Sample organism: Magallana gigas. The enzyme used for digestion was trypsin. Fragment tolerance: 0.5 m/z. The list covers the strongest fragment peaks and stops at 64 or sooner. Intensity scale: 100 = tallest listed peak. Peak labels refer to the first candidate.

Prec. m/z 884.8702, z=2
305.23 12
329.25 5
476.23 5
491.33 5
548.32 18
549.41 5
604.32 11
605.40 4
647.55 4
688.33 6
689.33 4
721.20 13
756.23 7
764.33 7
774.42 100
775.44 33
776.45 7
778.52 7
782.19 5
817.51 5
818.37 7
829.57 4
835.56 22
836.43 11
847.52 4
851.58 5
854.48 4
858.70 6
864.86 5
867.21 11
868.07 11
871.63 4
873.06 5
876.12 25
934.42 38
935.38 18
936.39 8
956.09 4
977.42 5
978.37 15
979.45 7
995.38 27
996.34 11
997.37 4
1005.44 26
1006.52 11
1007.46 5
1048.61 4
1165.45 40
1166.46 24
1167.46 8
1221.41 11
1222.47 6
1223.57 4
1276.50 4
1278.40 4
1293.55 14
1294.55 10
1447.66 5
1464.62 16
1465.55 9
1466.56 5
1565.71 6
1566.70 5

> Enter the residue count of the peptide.
Its length is 15 residues.

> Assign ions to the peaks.
305.23 = y3 | 329.25 = b3 | 476.23 = b4 | 491.33 = y4 | 548.32 = y5 | 549.41 = y5 isotope | 604.32 = b5 | 605.40 = b5 isotope | 721.20 = y12 2+ | 764.33 = b6 | 774.42 = y7 | 775.44 = y7 isotope | 778.52 = y13 2+ | 818.37 = b7-NH3 | 835.56 = y14 2+ | 876.12 = p-H2O 2+ | 934.42 = y8 | 935.38 = y8 isotope | 977.42 = b8-H2O | 978.37 = b8-NH3 | 979.45 = b8-NH3 isotope | 995.38 = b8 | 996.34 = b8 isotope | 1005.44 = y9 | 1006.52 = y9 isotope | 1165.45 = y10 | 1166.46 = y10 isotope | 1221.41 = b10 | 1222.47 = b10 isotope | 1276.50 = y11-NH3 | 1278.40 = b11 | 1293.55 = y11 | 1294.55 = y11 isotope | 1447.66 = b12-NH3 | 1464.62 = b12 | 1465.55 = b12 isotope | 1565.71 = b13 | 1566.70 = b13 isotope

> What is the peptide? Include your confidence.
VNDFQC[Carbamidomethyl]AC[Carbamidomethyl]PEGWTGK
Chance of being right: 99%

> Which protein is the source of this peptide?
Fibropellin-1 (CGI_10027449, K1QDS6), residues 2577 to 2591.

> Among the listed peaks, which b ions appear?
b3, b4, b5, b6, b8, b10, b11, b12 and b13.

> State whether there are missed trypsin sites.
Zero.